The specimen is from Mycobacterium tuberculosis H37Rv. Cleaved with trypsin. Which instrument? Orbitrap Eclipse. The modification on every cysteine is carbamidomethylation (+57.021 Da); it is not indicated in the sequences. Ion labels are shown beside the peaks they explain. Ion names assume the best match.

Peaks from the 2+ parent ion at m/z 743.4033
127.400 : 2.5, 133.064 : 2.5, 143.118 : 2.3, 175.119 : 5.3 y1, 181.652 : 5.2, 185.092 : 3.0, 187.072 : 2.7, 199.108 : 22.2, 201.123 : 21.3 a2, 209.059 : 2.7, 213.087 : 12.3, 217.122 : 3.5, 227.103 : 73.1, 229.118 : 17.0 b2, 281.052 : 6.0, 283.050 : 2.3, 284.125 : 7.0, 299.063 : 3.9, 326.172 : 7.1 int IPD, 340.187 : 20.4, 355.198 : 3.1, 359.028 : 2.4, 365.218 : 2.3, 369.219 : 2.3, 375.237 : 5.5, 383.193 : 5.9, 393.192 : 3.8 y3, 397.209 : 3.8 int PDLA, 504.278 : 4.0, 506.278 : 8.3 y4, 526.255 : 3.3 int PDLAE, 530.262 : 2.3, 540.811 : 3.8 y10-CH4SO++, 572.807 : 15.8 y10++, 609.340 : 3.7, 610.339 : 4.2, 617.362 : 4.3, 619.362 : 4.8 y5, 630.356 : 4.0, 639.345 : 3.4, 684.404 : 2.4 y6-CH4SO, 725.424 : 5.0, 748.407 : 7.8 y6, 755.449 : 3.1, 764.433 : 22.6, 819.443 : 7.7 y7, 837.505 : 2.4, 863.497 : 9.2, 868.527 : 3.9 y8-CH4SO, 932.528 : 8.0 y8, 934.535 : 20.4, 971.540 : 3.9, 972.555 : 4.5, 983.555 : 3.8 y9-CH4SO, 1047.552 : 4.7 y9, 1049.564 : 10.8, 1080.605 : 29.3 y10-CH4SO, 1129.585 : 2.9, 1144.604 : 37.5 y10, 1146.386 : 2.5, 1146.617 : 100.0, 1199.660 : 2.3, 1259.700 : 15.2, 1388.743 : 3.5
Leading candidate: DLIPDLAELLAM[+15.9949]R (0.99)
Mods: oxidation on M12
Molecular formula: C65H112N16O21S
Share of listed intensity explained: 32%
Backbone bonds with an ion: 10 of 12
Precursor neutral mass: 1484.792 Da